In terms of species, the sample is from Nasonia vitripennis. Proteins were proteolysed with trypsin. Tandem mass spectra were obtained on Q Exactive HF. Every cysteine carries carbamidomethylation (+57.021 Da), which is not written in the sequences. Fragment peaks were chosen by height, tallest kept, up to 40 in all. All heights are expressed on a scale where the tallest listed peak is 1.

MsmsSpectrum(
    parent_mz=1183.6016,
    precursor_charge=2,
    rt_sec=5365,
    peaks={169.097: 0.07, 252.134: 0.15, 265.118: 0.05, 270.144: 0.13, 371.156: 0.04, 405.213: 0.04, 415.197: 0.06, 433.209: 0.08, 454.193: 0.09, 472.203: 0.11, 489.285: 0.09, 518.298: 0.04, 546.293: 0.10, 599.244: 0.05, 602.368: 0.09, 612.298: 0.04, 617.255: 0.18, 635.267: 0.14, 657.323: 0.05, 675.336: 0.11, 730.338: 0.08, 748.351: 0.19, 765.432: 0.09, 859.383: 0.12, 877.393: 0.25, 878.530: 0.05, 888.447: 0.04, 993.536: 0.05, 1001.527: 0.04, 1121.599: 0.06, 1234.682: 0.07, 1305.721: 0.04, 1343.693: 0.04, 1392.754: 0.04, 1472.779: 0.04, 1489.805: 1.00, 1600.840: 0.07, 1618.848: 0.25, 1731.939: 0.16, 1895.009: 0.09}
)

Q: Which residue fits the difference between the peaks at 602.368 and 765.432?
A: The distance between the peaks is 163.064, which fits the residue mass of tyrosine (Y), 163.063.

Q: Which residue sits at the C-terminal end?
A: Lysine [K].

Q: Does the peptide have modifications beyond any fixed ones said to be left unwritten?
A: No, there is none to report.

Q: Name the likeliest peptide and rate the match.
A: SDPATYLEPSALQDLYLGWVK (confident, 99%)

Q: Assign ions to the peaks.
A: y4 (489.29); y5 (602.37); y6 (765.43); y8 (993.54); y9 (1121.60); y10 (1234.68); y11 (1305.72); y12 (1392.75); y13 (1489.81); y14 (1618.85); y15 (1731.94); y16 (1895.01); b4 (371.16); b5 (472.20); b6 (635.27); b7 (748.35); b8 (877.39); y13-NH3 (1472.78); y14-H2O (1600.84); b5-H2O (454.19); b6-H2O (617.26); b7-H2O (730.34); b8-H2O (859.38); int PA (169.10); int PAT-H2O (252.13); int TY (265.12); int PAT (270.14); int PATY (433.21); int PATYL (546.29); int PSALQD (612.30); int PATYLE (675.34)

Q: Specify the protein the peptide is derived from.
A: Enolase (A0A7M7GCS8), residues 332 to 352 (shared; other genes: 2).

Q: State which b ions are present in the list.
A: b4, b5, b6, b7 and b8.